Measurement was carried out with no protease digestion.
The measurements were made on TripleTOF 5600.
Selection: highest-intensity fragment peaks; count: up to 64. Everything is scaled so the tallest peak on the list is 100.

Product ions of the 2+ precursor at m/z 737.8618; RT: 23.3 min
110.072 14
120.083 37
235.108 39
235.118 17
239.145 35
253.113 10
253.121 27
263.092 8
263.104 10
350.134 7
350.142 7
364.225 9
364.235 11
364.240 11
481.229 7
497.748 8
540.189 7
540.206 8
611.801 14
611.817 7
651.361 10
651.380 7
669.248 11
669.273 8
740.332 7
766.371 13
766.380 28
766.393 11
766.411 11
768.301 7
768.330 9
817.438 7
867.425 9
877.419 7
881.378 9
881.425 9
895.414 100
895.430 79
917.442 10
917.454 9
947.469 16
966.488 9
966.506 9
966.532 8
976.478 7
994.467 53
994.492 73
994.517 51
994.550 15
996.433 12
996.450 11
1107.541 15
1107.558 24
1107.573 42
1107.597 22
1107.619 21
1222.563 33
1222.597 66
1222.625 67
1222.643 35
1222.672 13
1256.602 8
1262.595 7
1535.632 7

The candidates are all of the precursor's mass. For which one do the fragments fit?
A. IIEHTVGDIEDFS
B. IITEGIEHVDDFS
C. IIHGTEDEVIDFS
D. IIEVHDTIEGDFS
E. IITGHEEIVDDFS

Pick C, IIHGTEDEVIDFS.

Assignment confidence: almost certain
Assigned peaks: 253.12 y2+; 481.23 y4+; 364.24 b3+; 766.37 b7+; 895.41 b8+; 994.49 b9+; 497.75 b9++; 1107.57 b10+; 1222.60 b11+; 611.80 b11++; 235.11 y2-H2O+; 350.13 y3-H2O+; 877.42 b8-H2O+; 976.48 b9-H2O+; 867.43 a8+; 966.49 a9+; 110.07 immonium H; 120.08 immonium F